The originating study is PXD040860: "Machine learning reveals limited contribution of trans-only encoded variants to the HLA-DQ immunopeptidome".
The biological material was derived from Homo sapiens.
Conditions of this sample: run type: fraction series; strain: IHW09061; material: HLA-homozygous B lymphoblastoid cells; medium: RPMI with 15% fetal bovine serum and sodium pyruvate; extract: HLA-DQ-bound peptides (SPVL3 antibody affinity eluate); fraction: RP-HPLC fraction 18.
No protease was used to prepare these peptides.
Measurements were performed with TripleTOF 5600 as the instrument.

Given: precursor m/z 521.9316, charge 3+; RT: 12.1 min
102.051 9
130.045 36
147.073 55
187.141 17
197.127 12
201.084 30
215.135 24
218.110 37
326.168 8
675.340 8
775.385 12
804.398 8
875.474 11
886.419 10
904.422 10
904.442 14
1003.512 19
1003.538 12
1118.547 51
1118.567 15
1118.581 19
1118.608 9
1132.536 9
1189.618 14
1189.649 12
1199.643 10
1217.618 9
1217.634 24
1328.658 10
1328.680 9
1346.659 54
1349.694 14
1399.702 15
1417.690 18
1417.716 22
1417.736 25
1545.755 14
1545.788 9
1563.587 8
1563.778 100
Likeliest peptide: LTEAQKGFQDVEAQ - 99%
Mods: none
Molecular formula: C67H106N18O25
Theoretical neutral mass: 1562.7577 Da
Mass error: +9.8 ppm
Explained intensity: 68%
Bond coverage: 7 of 13
Protein: Bone marrow stromal antigen 2 (BST2, Q10589)
Organism: Homo sapiens
Residues whose order the peaks leave open: L1-T2, E3-F8
Peaks accounted for: 130.045 = y1-NH3 | 147.073 = y1 | 187.141 = a2 | 197.127 = b2-H2O | 201.084 = y2-NH3 | 215.135 = b2 | 218.110 = y2 | 326.168 = b3-H2O | 675.340 = y12^2+ | 875.474 = b8 | 1003.512 = b9 | 1118.547 = b10 | 1132.536 = y10-NH3 | 1189.618 = a11 | 1199.643 = b11-H2O | 1217.618 = b11 | 1328.658 = b12-H2O | 1346.659 = b12 | 1399.702 = b13-H2O | 1417.690 = b13 | 1563.778 = prec